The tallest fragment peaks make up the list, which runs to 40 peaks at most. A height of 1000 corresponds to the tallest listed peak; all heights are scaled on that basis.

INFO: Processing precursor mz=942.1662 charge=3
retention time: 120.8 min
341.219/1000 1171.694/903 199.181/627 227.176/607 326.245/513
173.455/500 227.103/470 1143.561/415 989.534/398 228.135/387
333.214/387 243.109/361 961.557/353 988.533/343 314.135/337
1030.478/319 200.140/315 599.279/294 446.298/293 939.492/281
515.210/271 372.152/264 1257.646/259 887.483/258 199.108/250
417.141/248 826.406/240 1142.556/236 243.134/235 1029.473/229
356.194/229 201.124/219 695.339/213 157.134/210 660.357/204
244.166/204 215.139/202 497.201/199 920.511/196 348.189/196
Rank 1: NLQNELNISIPESSNPLTDSLVISVK - 90%
Formula: C122H206N32O44; Precursor error: -3.5 ppm; Intensity explained: 47%; Observed mass: 2823.477 Da
What each peak is:
mz,ion
341.219,int(LNI)
1171.694,y11
326.245,int(LVI)
228.135,b2
333.214,y3
961.557,y9
314.135,int(PES)
200.140,a2
599.279,b5
446.298,y4
939.492,b8
515.210,int(PESSN)
372.152,int(QNE)
826.406,b7
356.194,b3
695.339,b6-NH3
215.139,y4-NH3^2

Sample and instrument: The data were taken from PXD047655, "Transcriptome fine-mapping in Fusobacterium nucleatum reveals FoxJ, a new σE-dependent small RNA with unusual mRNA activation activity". The biological source of the sample is Fusobacterium nucleatum subsp. nucleatum ATCC 23726. Sample conditions: strain: ATCC 23726; material: cells; genome: NZ_CP028109.1. The digest was prepared with trypsin. Instrument: Orbitrap Fusion, HCD.